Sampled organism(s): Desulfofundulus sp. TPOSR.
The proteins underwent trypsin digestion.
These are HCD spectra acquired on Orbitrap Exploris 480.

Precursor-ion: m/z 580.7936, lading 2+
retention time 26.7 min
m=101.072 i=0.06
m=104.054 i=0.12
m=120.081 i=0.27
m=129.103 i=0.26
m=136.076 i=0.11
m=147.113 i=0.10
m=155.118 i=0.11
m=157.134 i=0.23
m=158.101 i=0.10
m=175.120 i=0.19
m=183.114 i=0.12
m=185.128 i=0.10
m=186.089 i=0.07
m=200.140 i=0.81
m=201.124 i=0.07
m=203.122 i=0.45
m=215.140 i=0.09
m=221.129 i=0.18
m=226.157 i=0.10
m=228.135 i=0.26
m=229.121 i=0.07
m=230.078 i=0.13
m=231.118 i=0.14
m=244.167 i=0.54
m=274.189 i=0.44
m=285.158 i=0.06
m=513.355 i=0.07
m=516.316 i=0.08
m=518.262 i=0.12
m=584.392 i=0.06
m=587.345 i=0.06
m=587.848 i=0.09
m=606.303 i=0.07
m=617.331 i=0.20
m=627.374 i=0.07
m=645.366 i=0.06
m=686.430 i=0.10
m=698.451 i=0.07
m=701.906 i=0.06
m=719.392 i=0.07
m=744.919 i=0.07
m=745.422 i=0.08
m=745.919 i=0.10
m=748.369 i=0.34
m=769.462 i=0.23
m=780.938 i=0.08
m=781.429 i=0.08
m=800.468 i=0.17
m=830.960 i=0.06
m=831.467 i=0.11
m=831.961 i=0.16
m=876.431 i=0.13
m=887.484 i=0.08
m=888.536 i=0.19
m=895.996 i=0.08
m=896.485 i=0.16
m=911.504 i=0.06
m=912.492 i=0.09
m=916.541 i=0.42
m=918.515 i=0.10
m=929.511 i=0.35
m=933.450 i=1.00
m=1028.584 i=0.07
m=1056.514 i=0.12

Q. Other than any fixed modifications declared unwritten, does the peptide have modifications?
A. No, none.

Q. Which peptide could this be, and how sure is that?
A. NLGQMVEDVR
Match probability: 99%
Lower-ranked matches: none

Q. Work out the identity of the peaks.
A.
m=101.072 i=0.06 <imm. Q>
m=104.054 i=0.12 <imm. M>
m=120.081 i=0.27 <?>
m=129.103 i=0.26 <?>
m=136.076 i=0.11 <?>
m=147.113 i=0.10 <?>
m=155.118 i=0.11 <?>
m=157.134 i=0.23 <?>
m=158.101 i=0.10 <?>
m=175.120 i=0.19 <y1>
m=183.114 i=0.12 <?>
m=185.128 i=0.10 <?>
m=186.089 i=0.07 <?>
m=200.140 i=0.81 <a2>
m=201.124 i=0.07 <?>
m=203.122 i=0.45 <?>
m=215.140 i=0.09 <?>
m=221.129 i=0.18 <?>
m=226.157 i=0.10 <?>
m=228.135 i=0.26 <b2>
m=229.121 i=0.07 <?>
m=230.078 i=0.13 <?>
m=231.118 i=0.14 <?>
m=244.167 i=0.54 <?>
m=274.189 i=0.44 <y2>
m=285.158 i=0.06 <b3>
m=513.355 i=0.07 <?>
m=516.316 i=0.08 <?>
m=518.262 i=0.12 <y4>
m=584.392 i=0.06 <?>
m=587.345 i=0.06 <?>
m=587.848 i=0.09 <?>
m=606.303 i=0.07 <?>
m=617.331 i=0.20 <y5>
m=627.374 i=0.07 <?>
m=645.366 i=0.06 <?>
m=686.430 i=0.10 <?>
m=698.451 i=0.07 <?>
m=701.906 i=0.06 <?>
m=719.392 i=0.07 <?>
m=744.919 i=0.07 <?>
m=745.422 i=0.08 <?>
m=745.919 i=0.10 <?>
m=748.369 i=0.34 <y6>
m=769.462 i=0.23 <?>
m=780.938 i=0.08 <?>
m=781.429 i=0.08 <?>
m=800.468 i=0.17 <?>
m=830.960 i=0.06 <?>
m=831.467 i=0.11 <?>
m=831.961 i=0.16 <?>
m=876.431 i=0.13 <y7>
m=887.484 i=0.08 <?>
m=888.536 i=0.19 <?>
m=895.996 i=0.08 <?>
m=896.485 i=0.16 <?>
m=911.504 i=0.06 <?>
m=912.492 i=0.09 <?>
m=916.541 i=0.42 <?>
m=918.515 i=0.10 <?>
m=929.511 i=0.35 <?>
m=933.450 i=1.00 <y8>
m=1028.584 i=0.07 <?>
m=1056.514 i=0.12 <?>

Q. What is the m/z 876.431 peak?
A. Assignment for m/z 876.431: y7, i.e. the last 7 residues (QMVEDVR), charge 1+.

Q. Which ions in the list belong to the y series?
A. y1, y2, y4, y5, y6, y7 and y8.

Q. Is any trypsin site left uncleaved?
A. No.

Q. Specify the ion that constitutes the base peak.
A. m/z 933.450 = y8; the last 8 residues (GQMVEDVR), charge 1+.